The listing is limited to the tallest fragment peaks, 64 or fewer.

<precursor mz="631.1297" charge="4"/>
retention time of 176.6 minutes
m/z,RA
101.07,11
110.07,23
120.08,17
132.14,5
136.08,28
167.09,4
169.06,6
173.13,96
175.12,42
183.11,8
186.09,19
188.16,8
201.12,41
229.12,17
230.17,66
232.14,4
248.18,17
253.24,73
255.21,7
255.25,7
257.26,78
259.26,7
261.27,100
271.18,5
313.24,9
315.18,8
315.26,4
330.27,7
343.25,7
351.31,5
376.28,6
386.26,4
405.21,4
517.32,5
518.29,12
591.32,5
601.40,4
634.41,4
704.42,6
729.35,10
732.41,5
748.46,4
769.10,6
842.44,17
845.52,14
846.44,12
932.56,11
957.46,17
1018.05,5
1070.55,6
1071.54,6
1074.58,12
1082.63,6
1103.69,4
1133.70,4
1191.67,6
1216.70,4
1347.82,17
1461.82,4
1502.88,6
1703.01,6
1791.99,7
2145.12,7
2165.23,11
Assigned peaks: 175.12 y_1 | 591.32 y_5 | 704.42 y_6 | 1502.88 y_11 | 201.12 b_2 | 271.18 y_2-NH3 | 183.11 b_2-H2O | 173.13 a_2 | 634.41 LYK(+229.16) internal | 101.07 Q immonium | 136.08 Y immonium | 230.17 cleaved tag
Peptide matches:
  TVGQLYK(+229.16)EQLAK(+229.16)LMATLR: moderate, 70%
Precursor neutral mass: 2520.490 Da

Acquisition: Organism: Mytilus galloprovincialis. Recorded for this sample: run type: fraction series; material: gills; mixed conditions: control, solvent control (acetone) and TDCPP 10 µg/L at 7 and 28 days; extract: high pH reversed-phase peptide fraction; fraction: fraction 8. Enzyme used for proteolysis: trypsin. The instrument in this experiment was LTQ Orbitrap Elite.